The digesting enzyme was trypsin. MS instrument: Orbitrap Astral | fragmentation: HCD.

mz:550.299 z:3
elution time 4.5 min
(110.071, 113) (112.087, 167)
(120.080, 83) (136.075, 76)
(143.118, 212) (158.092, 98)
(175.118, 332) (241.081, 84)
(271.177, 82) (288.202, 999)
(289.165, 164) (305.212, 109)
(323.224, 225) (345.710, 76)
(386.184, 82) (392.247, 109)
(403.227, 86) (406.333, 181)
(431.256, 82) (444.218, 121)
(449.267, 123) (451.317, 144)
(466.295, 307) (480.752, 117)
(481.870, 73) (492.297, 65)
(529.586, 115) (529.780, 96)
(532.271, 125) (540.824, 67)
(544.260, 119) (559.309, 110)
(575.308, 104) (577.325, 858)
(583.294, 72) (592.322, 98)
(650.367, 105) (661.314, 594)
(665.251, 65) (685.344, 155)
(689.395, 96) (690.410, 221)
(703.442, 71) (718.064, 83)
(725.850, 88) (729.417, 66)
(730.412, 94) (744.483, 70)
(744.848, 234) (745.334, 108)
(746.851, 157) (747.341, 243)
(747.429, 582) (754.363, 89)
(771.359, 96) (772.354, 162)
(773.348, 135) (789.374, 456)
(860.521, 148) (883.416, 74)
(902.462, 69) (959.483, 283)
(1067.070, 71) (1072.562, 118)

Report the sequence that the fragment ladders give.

Precursor m/z 550.299 at 3+ works out to 1647.875 Da neutral mass.

y series, C-terminal residue first, counted from water plus a proton (19.018):
y1 175.118: +156.100 = R
y2 288.202: +113.084 = L/I
y3 403.227: +115.025 = D
y4 532.271: +129.044 = E
y5 661.314: +129.043 = E
y6 789.374: +128.060 = Q
y7 902.462: +113.088 = L/I
y8 959.483: +57.021 = G
y9 1072.562: +113.079 = L/I
Remainder from the last y ion to MH+: 576.32 = an unassigned stretch

For the b series, read from the N-terminus and start from a proton (1.007):
b1 392.247: +391.240 = S with the terminal +304.21
b2 449.267: +57.020 = G
b3 577.325: +128.058 = Q
b4 690.410: +113.085 = L/I
b5 747.429: +57.019 = G
b6 860.521: +113.092 = L/I

This spectrum was matched to [TMTpro]-SGQLGIQEEDLR, which has a computed mass of 1647.875 Da. Caveat: nothing in these steps tells L from I.

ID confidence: almost certain, 99%
Peak assignments: imm R-NH3 112.087, y1-NH3 158.092, y1 175.118, y2-NH3 271.177, y2 288.202, intact tag 305.212, y6-H2O^2 386.184, b1 392.247, y3 403.227, b2-H2O 431.256, b2 449.267, y4 532.271, b3-H2O 559.309, b3 577.325, y5 661.314, b4 690.410, b5-H2O 729.417, b5-NH3 730.412, b5 747.429, y6-H2O 771.359, y6-NH3 772.354, y6 789.374, b6 860.521, y7 902.462, y8 959.483, y9 1072.562